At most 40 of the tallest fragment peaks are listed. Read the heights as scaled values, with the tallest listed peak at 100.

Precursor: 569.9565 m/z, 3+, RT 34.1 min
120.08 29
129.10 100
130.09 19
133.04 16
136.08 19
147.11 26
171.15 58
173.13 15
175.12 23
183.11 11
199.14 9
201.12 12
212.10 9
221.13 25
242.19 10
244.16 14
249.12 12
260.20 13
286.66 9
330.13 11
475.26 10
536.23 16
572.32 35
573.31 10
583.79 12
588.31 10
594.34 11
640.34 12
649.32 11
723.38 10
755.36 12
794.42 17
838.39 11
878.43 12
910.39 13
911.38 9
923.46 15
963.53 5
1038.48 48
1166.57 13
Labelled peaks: 147.11 y1 +K, 594.34 y4 +QYR, 723.38 y5 +E, 794.42 y6 +A, 923.46 y7 +E, 1038.48 y8 +D, 1166.57 y9 +K, 583.79 y9++, 640.34 y10++ +L, 755.36 y12++ +DD, 199.14 b2 +VV, 129.10 y1-H2O, 130.09 y1-NH3, 171.15 a2, 330.13 int(VDD), 136.08 imm. Y
Candidates, best first: {"VVDDLKDEAEQYRK": "99%"}
PTMs: none
Molecular formula: C73H118N20O27
Calculated monoisotopic mass: 1706.8475 Da
Error: +0.1 ppm
Matched intensity: 53%
Cleavages seen: 9 of 13
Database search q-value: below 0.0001
Source protein: TOG domain-containing protein (DPMN_058383, A0A9D4HG22)
Order not fixed by the main ion series: Q11-R13

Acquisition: Sample organism: Dreissena polymorpha. Enzyme used for proteolysis: trypsin. The experiment used Q Exactive HF as its mass spectrometer.